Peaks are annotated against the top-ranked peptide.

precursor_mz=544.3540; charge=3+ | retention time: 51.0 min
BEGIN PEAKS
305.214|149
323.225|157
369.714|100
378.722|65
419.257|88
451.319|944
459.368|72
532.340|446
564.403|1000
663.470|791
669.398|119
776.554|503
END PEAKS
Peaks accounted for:
451.319 y1
564.403 y2
663.470 y3
776.554 y4
419.257 b1
532.340 b2
669.398 b3
378.722 b4++
369.714 b4-H2O++
305.214 intact tag
Peptide matches: {"[TMTpro]-NLHSVLVIK[TMTpro]": "almost certain"}
Chemical formula: C63[13C]14H133N15[15N]4O18
Calculated mass: 1630.0427 Da
Precursor mass error: -1.6 ppm
Intensity explained: 95%
Bond coverage: 8 of 8
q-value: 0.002
From protein: Ran-binding protein 6 (RANBP6, O60518)
Residues: 496-504
Protein's organism: Homo sapiens

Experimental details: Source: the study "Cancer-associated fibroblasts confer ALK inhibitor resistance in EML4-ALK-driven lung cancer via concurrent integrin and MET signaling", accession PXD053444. The sample was prepared from Homo sapiens. Sample details: run type: fraction series; extract: whole proteome (no phospho-enrichment); tmt channels: vehicle (DMSO) or ALK inhibitor (AL1), monoculture or coculture with fibroblasts, 4 replicates each; fraction: 03. Peptides were produced with trypsin as the protease. Tandem mass spectra were obtained on Q Exactive.